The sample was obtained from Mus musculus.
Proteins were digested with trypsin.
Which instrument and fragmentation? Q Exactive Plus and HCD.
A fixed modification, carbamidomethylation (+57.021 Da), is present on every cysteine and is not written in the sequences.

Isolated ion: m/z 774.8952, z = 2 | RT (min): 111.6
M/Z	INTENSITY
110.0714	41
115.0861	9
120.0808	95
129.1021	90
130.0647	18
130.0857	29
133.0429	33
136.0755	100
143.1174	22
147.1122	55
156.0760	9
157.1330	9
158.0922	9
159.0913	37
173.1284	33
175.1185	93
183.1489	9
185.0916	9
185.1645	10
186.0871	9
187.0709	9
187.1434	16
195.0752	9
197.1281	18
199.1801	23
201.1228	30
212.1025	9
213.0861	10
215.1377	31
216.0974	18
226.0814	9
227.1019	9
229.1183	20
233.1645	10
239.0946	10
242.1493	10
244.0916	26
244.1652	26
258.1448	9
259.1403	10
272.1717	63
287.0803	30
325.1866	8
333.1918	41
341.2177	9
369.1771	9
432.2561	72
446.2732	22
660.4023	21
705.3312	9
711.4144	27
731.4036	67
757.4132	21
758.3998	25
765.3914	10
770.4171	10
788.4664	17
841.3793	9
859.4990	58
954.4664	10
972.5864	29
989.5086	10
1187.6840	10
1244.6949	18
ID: GSCGSQLAQTLLWK
Reliability: confident, 99%
PTMs: only the fixed ones; Molecular formula: C67H109N19O21S; Calculated monoisotopic mass: 1547.7766 Da; Explained intensity: 30%; Backbone bonds with an ion: 9 of 13; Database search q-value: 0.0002; Species: Mus musculus; Precursor neutral mass: 1547.776 Da; Residues the ladder does not order: G1-C3, S5-Q6, T10-L11
Explained peaks: y1-H2O at 129.1021, y1-NH3 at 130.0857, immonium C(cam) at 133.0429, y1 at 147.1122, immonium W at 159.0913, b3-H2O at 287.0803, y2 at 333.1918, y3 at 446.2732, y5 at 660.4023, y6 at 788.4664, y7 at 859.4990, y8 at 972.5864, y10 at 1187.6840, y11 at 1244.6949